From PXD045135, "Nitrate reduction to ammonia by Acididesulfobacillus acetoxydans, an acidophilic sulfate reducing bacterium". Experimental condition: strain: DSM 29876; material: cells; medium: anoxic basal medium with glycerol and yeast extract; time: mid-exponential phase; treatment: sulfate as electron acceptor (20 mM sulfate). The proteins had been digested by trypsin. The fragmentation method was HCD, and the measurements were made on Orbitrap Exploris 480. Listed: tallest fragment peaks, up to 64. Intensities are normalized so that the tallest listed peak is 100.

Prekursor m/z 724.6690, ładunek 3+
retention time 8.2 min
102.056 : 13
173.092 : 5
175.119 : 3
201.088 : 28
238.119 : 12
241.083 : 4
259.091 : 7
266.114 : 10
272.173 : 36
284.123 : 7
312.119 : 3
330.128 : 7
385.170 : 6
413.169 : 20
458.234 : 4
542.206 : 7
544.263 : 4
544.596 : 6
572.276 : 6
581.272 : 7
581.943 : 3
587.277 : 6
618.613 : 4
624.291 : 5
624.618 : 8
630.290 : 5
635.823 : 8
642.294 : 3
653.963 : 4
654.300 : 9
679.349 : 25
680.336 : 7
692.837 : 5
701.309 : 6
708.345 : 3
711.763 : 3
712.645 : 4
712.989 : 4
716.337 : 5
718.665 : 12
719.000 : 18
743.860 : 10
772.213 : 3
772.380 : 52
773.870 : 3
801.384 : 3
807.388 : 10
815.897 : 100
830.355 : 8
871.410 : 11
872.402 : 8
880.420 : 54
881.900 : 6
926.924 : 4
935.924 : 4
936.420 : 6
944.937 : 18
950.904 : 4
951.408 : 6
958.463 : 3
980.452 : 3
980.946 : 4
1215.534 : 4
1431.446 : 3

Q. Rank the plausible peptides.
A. (pyro)-QTAEESGESGRVKEENGEPR, probability 99%

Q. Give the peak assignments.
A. 815.897 (y(15)++), 880.420 (y(16)++), 772.380 (y(14)++), 272.173 (y(2)+), 201.088 (internal-AE), 679.349 (y(12)++), 413.169 (b(4)+), 944.937 (y(17)++), 719.000 (parent-NH3+++), 102.056 (immonium E), 718.665 (parent-H2O+++), 871.410 (y(16)-H2O++), 807.388 (y(15)-NH3++), 743.860 (y(13)++), 266.114 (b(3)-H2O+), 830.355 (y(7)+), 635.823 (y(11)++), 542.206 (b(5)+), 284.123 (b(3)+), 330.128 (internal-AEE), 259.091 (internal-EE), 701.309 (y(6)+), 385.170 (a(4)+), 936.420 (y(17)-NH3++), 951.408 (b(18)++ M+1), 572.276 (y(5)+), 173.092 (internal-TA), 630.290 (y(17)+++), 980.946 (y(18)++ M+1), 935.924 (y(17)-H2O++), 950.904 (b(18)++), 241.083 (internal-EE-H2O), 458.234 (y(4)+), 958.463 (y(8)+), 175.119 (y(1)+), 980.452 (y(18)++), 312.119 (internal-AEE-H2O)